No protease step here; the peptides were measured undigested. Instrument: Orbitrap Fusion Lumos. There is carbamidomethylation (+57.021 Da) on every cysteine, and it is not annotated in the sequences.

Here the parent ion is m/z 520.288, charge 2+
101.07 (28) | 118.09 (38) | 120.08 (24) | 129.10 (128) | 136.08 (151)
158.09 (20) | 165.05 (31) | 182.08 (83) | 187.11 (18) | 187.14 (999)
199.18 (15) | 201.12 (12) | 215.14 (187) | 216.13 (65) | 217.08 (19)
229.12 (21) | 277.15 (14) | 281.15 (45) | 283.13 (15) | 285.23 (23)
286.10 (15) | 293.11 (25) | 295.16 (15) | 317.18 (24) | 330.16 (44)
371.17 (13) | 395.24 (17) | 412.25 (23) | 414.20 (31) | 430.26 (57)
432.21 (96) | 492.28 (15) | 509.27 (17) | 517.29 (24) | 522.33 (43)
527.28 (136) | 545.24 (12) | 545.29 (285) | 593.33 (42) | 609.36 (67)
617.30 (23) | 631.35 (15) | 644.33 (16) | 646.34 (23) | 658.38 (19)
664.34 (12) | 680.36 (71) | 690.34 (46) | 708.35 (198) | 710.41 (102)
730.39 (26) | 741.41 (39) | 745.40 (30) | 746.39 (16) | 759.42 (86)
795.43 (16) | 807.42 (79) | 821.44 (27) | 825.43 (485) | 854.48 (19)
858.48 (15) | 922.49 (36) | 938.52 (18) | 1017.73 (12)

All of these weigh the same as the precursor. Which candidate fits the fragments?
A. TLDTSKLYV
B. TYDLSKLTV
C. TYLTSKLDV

A (TLDTSKLYV).

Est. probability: 0.99
Peaks accounted for:
y1	118.09
imm(Y)	136.08
a2	187.14
int. LD-CO	201.12
b2	215.14
int. SK	216.13
int. DT	217.08
int. LD	229.12
int. LY	277.15
y2	281.15
int. TSK	317.18
b3	330.16
int. TSKL	430.26
int. DTSK	432.21
int. SKLY	492.28
y4	522.33
y5	609.36
b6	646.34
y6	710.41
b7-H2O	741.41
b7	759.42
y7-H2O	807.42
y7	825.43
b8	922.49
y8	938.52